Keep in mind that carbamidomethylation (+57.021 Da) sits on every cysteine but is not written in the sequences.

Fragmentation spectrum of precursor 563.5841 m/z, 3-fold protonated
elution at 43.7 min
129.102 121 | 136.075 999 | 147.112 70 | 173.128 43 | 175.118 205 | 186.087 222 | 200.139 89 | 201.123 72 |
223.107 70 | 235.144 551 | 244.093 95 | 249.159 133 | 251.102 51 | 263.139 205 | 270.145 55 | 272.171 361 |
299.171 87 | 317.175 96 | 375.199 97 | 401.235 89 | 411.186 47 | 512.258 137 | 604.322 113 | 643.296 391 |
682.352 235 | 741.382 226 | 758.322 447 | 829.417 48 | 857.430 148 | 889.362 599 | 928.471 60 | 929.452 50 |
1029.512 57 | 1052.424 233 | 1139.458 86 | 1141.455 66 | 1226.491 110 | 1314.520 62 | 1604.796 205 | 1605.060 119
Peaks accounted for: 136.075 [immonium Y], 173.128 [IS-CO internal], 175.118 [y1], 201.123 [IS internal], 223.107 [SY-CO internal], 235.144 [a2], 251.102 [SY internal], 263.139 [b2], 375.199 [y3], 512.258 [y4], 643.296 [y5], 758.322 [y6], 889.362 [y7], 1052.424 [y8], 1139.458 [y9], 1226.491 [y10]
Shortlist: {"VYISSSYMDMHAER": 0.99}
PTMs: none; Elemental formula: C72H109N19O24S2; Calculated monoisotopic mass: 1687.7334 Da; Error: -1.7 ppm; Explained intensity: 60%; Bonds covered: 10 of 13; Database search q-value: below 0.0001; Residues the ladder does not order: V1-Y2, I3-S4, A12-E13

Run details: Origin (species): Schistosoma mansoni. Conditions of this sample: material: esophageal fragment of adult worm; time: adult, 45 days after mouse infection. Protein cleavage by trypsin. Source instrument: Q Exactive HF.